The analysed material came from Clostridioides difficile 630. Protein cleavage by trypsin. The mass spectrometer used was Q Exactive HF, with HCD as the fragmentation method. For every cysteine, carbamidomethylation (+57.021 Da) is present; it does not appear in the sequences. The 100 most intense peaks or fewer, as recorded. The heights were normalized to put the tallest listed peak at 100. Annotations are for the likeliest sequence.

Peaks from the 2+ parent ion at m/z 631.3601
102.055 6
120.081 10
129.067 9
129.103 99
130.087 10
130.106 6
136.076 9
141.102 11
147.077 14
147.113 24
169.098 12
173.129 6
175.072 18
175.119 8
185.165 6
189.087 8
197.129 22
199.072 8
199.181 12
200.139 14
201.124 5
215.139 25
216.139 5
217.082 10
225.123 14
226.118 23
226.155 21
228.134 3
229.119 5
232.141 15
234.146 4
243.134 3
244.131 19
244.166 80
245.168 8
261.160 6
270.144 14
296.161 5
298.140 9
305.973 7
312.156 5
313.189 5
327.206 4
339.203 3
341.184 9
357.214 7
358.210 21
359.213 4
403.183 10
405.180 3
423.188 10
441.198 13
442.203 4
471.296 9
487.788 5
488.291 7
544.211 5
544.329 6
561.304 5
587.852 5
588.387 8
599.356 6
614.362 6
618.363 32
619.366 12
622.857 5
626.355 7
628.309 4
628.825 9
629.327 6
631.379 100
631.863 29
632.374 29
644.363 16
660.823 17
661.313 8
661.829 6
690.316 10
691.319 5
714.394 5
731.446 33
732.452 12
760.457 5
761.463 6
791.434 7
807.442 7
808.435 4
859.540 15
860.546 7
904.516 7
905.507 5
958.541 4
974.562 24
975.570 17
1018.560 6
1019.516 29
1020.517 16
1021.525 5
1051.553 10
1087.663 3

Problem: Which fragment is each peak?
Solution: y1 = 147.113, y2 = 244.166, y3 = 358.210, y4 = 471.296, y5 = 618.363, y6 = 731.446, y7 = 859.540, y8 = 974.562, y8++ = 487.788, y9 = 1087.663, y9++ = 544.329, y10++ = 587.852, b2 = 175.072, b4 = 403.183, b6 = 644.363, b7 = 791.434, b8 = 904.516, b9 = 1018.560, y1-H2O = 129.103, y1-NH3 = 130.087, y2-H2O = 226.155, y3-NH3 = 341.184, b3-H2O = 270.144, b6-H2O = 626.355, a2 = 147.077, internal IDK = 357.214, internal IFLN = 488.291, immonium F = 120.081, y1-H2O iso1 = 130.106, y2 iso1 = 245.168, y3 iso1 = 359.213, y5 iso1 = 619.366, y6 iso1 = 732.452, y7 iso1 = 860.546, y8 iso1 = 975.570

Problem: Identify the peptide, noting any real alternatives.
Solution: {"SSIDKIFLNPK": "99%"}

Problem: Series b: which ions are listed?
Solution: b2, b4, b6, b7, b8 and b9.

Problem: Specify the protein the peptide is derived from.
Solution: Putative gluconeogenesis factor (CD630_33990, Q180P6), residues 200 to 210.

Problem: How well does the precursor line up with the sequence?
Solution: theoretical_mz=631.3612; error=-1.7 ppm.

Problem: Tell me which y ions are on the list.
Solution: y1, y2, y3, y4, y5, y6, y7, y8, y9 and y10.